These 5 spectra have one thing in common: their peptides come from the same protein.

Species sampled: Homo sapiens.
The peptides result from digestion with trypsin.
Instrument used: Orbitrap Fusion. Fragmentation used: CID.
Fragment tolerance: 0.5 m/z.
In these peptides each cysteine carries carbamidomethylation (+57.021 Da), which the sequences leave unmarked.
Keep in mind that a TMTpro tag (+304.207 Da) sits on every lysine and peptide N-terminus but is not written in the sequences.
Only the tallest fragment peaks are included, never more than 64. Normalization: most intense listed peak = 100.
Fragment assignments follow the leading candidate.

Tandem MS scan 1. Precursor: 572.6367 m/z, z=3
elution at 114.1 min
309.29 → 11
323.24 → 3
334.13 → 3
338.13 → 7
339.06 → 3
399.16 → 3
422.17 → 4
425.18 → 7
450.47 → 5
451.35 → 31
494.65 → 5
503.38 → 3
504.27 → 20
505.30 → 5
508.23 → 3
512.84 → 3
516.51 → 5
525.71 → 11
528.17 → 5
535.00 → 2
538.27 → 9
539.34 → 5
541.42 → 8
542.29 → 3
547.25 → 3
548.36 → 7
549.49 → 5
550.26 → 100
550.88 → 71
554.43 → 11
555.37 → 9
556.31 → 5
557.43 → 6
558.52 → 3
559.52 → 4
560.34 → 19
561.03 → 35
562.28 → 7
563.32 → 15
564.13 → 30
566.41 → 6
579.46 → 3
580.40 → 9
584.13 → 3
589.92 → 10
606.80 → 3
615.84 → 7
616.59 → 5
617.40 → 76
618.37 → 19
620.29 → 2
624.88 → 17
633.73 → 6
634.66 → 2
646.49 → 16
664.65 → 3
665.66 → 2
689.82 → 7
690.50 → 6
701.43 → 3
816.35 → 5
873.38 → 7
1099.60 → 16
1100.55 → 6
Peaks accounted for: 309.29 -> b3++, 338.13 -> y2+, 425.18 -> y3+, 504.27 -> b2+, 505.30 -> b2+ isotope, 508.23 -> b7++, 538.27 -> y4+, 541.42 -> y9-H2O++, 550.26 -> y9++, 589.92 -> b8++, 606.80 -> y10++, 617.40 -> b3+, 618.37 -> b3+ isotope, 646.49 -> b9++, 689.82 -> b10++, 701.43 -> y5+, 816.35 -> y6+, 873.38 -> y7+, 1099.60 -> y9+, 1100.55 -> y9+ isotope
Proposed peptide: AQIPEGDYLSYR - firm, 99%

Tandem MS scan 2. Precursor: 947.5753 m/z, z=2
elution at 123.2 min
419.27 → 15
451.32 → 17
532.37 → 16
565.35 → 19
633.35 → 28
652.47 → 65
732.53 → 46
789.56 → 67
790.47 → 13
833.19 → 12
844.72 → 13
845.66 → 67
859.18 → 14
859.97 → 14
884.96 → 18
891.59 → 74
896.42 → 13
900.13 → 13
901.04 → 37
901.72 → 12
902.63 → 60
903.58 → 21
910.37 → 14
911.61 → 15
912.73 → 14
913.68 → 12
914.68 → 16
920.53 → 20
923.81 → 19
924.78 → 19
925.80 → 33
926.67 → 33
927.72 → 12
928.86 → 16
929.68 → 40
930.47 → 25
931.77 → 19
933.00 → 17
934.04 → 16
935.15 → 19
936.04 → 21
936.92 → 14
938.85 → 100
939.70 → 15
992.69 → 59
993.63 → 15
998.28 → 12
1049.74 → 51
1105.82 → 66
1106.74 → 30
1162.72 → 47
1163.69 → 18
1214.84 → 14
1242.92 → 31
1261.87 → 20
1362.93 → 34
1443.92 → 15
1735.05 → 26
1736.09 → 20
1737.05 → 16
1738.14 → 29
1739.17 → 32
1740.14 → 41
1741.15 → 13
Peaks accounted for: 419.27 -> b1+, 451.32 -> y1+, 532.37 -> b2+, 565.35 -> y2+, 633.35 -> b3+, 652.47 -> y3+, 732.53 -> b4+, 789.56 -> y4+, 790.47 -> y4+ isotope, 845.66 -> b5+, 902.63 -> y5+, 903.58 -> y5+ isotope, 938.85 -> prec-H2O++, 992.69 -> b6+, 993.63 -> b6+ isotope, 1049.74 -> y6+, 1105.82 -> b7+, 1106.74 -> b7+ isotope, 1162.72 -> y7+, 1163.69 -> y7+ isotope, 1214.84 -> a8+, 1242.92 -> b8+, 1261.87 -> y8+, 1362.93 -> y9+, 1443.92 -> b10+
Proposed peptide: NITVLFLHSNK - firm, 99%

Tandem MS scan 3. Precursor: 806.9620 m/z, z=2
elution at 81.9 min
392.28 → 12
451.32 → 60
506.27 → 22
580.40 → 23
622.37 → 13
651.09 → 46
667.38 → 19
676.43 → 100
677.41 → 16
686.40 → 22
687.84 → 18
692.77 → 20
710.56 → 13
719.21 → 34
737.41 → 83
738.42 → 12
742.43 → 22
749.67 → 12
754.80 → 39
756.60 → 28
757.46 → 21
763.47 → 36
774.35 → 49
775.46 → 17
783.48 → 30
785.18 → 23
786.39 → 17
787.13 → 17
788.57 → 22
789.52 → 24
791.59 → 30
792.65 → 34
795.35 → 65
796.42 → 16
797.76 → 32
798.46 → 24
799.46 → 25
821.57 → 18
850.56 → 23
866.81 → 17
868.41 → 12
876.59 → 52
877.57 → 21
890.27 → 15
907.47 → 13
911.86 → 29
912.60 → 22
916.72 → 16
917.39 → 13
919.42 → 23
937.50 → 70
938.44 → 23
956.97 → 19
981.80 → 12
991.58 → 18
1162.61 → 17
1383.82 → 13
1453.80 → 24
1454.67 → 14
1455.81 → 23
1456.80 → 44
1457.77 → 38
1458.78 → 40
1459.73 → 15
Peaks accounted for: 392.28 -> b1+, 451.32 -> y1+, 622.37 -> b3+, 676.43 -> y3+, 677.41 -> y3+ isotope, 737.41 -> b4+, 738.42 -> b4+ isotope, 763.47 -> y4+, 797.76 -> prec-H2O++, 850.56 -> b5+, 876.59 -> y5+, 877.57 -> y5+ isotope, 919.42 -> b6-H2O+, 937.50 -> b6+, 938.44 -> b6+ isotope, 991.58 -> y6+, 1162.61 -> b8+
Proposed peptide: STEDLSPQK - firm, 99%

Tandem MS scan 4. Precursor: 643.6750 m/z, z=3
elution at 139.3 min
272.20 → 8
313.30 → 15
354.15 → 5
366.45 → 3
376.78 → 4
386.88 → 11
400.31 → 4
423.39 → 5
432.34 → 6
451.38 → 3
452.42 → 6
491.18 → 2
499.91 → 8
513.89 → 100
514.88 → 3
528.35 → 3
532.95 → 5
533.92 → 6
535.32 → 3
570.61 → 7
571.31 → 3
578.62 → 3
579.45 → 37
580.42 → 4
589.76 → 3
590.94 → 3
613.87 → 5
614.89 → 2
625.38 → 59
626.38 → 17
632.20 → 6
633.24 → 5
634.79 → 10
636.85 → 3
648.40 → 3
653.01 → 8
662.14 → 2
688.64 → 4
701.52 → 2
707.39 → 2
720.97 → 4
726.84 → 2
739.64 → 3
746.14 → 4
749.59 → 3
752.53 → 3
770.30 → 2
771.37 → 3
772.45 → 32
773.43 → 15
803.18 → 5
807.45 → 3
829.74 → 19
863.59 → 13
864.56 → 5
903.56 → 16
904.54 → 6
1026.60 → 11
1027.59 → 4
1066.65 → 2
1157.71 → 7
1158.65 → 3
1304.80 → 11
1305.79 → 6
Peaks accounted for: 272.20 -> y2+, 313.30 -> y5++, 386.88 -> y6++, 400.31 -> y3+, 452.42 -> y7++, 513.89 -> b6++, 528.35 -> y4+, 533.92 -> y8++, 535.32 -> b2+, 579.45 -> b7++, 590.94 -> y9++, 625.38 -> y5+, 626.38 -> y5+ isotope, 648.40 -> b3+, 653.01 -> b8++, 701.52 -> b9++, 749.59 -> b4+, 772.45 -> y6+, 773.43 -> y6+ isotope, 829.74 -> b11++, 863.59 -> b5+, 864.56 -> b5+ isotope, 903.56 -> y7+, 904.54 -> y7+ isotope, 1026.60 -> b6+, 1027.59 -> b6+ isotope, 1066.65 -> y8+, 1157.71 -> b7+, 1158.65 -> b7+ isotope, 1304.80 -> b8+, 1305.79 -> b8+ isotope
Proposed peptide: MVLTNYMFPQQPR - firm, 99%

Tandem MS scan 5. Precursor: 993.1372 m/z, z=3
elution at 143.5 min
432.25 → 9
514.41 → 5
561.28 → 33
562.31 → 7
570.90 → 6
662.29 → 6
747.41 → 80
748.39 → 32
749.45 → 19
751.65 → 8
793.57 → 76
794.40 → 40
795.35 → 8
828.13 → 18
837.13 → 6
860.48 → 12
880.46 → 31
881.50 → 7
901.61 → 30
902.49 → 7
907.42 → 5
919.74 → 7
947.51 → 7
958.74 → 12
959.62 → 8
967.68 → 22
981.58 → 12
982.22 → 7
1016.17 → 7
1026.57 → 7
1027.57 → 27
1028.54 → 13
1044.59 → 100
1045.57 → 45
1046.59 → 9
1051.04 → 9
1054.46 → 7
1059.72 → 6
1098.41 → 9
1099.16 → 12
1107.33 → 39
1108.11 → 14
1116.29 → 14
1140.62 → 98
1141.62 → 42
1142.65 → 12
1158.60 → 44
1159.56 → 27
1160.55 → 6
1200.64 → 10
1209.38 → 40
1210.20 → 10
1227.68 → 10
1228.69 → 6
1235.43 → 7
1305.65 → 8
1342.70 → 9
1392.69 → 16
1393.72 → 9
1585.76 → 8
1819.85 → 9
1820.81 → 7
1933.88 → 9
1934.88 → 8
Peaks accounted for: 432.25 -> y3+, 561.28 -> y4+, 562.31 -> y4+ isotope, 747.41 -> y5+, 748.39 -> y5+ isotope, 793.57 -> b11++, 828.13 -> b12-H2O++, 837.13 -> b12++, 860.48 -> y6+, 880.46 -> b5+, 881.50 -> b5+ isotope, 901.61 -> b13-H2O++, 919.74 -> y15++, 947.51 -> y7+, 958.74 -> b14-H2O++, 967.68 -> b14++, 1016.17 -> b15++, 1026.57 -> y8-H2O+, 1027.57 -> b6+, 1028.54 -> b6+ isotope, 1044.59 -> y8+, 1045.57 -> y8+ isotope, 1059.72 -> b16++, 1107.33 -> b17-H2O++, 1116.29 -> b17++, 1140.62 -> b7+, 1141.62 -> b7+ isotope, 1158.60 -> y9+, 1159.56 -> y9+ isotope, 1209.38 -> b18++, 1227.68 -> b8+, 1228.69 -> b8+ isotope, 1305.65 -> y10+, 1342.70 -> b9+, 1392.69 -> y11+, 1393.72 -> y11+ isotope, 1585.76 -> b11+, 1819.85 -> b13+, 1933.88 -> b14+, 1934.88 -> b14+ isotope
Proposed peptide: TEDVMFISDNESFNPSLWEEQR - firm, 99%

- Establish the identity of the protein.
  Erbin (ERBIN, Q96RT1).

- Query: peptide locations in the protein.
  NITVLFLHSNK (346-356), MVLTNYMFPQQPR (420-432), TEDVMFISDNESFNPSLWEEQR (433-454), STEDLSPQK (852-860), AQIPEGDYLSYR (1097-1108).

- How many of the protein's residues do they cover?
  covered=67; length=1412 residues; coverage=5%